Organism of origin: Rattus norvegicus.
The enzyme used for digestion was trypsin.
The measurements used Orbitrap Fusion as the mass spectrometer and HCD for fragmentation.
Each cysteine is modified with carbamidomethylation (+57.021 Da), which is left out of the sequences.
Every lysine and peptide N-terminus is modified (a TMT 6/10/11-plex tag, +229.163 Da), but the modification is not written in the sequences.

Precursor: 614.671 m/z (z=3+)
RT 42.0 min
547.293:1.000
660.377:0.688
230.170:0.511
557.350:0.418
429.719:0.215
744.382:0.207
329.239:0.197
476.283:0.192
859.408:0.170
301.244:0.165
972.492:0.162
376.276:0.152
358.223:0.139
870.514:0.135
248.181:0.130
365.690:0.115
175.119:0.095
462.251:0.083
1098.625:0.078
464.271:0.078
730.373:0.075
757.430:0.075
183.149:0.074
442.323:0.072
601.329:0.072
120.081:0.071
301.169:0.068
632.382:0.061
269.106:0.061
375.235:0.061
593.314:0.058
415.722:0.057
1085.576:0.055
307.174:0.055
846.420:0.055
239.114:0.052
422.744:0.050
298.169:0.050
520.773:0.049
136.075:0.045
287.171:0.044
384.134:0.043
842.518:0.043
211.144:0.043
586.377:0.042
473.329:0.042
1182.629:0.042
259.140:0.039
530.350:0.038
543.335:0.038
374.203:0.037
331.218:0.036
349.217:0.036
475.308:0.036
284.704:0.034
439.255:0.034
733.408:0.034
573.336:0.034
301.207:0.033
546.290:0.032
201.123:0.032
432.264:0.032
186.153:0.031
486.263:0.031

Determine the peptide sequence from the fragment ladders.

With m/z 614.671 and charge 3+, the precursor has a neutral mass of 1840.991 Da.

y ladder as read from the C-terminus, with water plus a proton (19.018) as the base:
y1 175.119: +156.101 = R
y3 375.235: +200.116 = perhaps L/I + S, or T + V (order unknown)
y4 476.283: +101.048 = T
y6 744.382: +268.099 = perhaps H + M (order unknown)
y7 859.408: +115.026 = D
y8 972.492: +113.084 = L/I
y9 1085.576: +113.084 = L/I
y10 1182.629: +97.053 = P
Mass difference, last y ion to MH+: 659.37 = a gap that this step does not resolve

The b ions, taken from the N-terminus, build up from a proton (1.007):
b1 331.218: +330.211 = T with the terminal +229.16
b2 432.264: +101.046 = T
b3 547.293: +115.029 = D
b4 660.377: +113.084 = L/I
b5 757.430: +97.053 = P
b6 870.514: +113.084 = L/I
b8 1098.625: +228.111 = perhaps D + L/I, or E + V, or M + P (order unknown)

These steps get as far as TTDLPLLD{268.099}T{200.116}R, leaving the gaps open. L is written for L/I.

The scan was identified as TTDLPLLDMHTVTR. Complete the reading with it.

268.099 Da is MH, whose residues add up to 268.099.
200.116 Da is VT, whose residues add up to 200.116.
Peptide mass: 1840.992 Da (calculated).

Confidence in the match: near certain, 99%
Marked peaks: 175.119 y1; 375.235 y3; 476.283 y4; 307.174 y5(2+); 744.382 y6; 859.408 y7; 972.492 y8; 1085.576 y9; 1182.629 y10; 331.218 b1; 432.264 b2; 547.293 b3; 660.377 b4; 757.430 b5; 870.514 b6; 1098.625 b8; 259.140 y2-17; 298.169 y5-18(2+); 632.382 a4; 842.518 a6; 183.149 int LP-28; 201.123 int TV; 211.144 int LP; 239.114 int HT; 269.106 int MH; 384.134 int DMH; 439.255 int DLPL; 230.170 whole tag